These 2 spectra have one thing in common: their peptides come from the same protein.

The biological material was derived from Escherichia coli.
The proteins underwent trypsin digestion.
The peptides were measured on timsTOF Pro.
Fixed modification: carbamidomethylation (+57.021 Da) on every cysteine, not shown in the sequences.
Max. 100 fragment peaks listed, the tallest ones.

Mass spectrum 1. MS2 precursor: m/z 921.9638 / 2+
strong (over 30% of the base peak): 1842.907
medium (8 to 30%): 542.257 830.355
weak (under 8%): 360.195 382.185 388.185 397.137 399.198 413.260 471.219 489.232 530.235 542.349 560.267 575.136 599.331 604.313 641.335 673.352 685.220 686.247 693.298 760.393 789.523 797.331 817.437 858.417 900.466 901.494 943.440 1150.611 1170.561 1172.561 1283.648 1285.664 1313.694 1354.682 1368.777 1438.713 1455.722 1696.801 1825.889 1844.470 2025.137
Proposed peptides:
1. (pyro)-QYITALNIIHYMHDK (very strong, 99%)
Fragment matches: 388.185: b3, 399.198: y3, 471.219: b4-H2O, 489.232: b4, 530.235: y4, 542.257: b5-H2O, 560.267: b5, 673.352: b6, 693.298: y5, 830.355: y6, 943.440: y7, 1150.611: b10, 1170.561: y9, 1283.648: y10, 1354.682: y11, 1438.713: y12-NH3, 1455.722: y12, 1696.801: b14, 1842.907: parent

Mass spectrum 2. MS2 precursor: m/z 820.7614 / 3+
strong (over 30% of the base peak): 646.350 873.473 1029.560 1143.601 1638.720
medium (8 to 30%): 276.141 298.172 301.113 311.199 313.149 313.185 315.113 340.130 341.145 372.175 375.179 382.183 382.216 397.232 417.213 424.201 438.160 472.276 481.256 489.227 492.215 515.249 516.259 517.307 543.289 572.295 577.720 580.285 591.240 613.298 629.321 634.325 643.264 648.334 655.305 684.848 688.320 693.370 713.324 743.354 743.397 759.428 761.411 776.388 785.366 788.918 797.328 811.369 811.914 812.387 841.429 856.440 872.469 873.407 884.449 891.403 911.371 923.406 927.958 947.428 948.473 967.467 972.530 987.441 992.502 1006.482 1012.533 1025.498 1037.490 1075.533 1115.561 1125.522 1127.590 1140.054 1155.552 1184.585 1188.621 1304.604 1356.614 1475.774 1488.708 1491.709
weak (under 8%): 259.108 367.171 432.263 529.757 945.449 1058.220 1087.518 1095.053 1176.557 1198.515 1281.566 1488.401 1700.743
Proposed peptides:
1. LAQFTSLQADLENGVNLEQTIR (very strong, 99%)
Fragment matches: 301.113: int(ENG), 313.185: b3, 517.307: y4, 543.289: b5-H2O, 629.321: y5-NH3, 646.350: y5, 648.334: b6, 684.848: y12-NH3++, 693.370: y12++, 743.397: b7-H2O, 759.428: y6, 761.411: b7, 841.429: y15-H2O++, 856.440: y7-NH3, 873.473: y7, 972.530: y8, 992.502: y18-NH3++, 1012.533: y9-NH3, 1029.560: y9, 1075.533: b10, 1143.601: y10, 1188.621: b11, 1488.708: b14

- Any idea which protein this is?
  Formate acetyltransferase 1 (pflB, P09373).

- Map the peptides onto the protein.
  LAQFTSLQADLENGVNLEQTIR (198-219), QYITALNIIHYMHDK (490-504).

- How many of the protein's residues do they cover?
  5% of the sequence (37 out of 760 residues).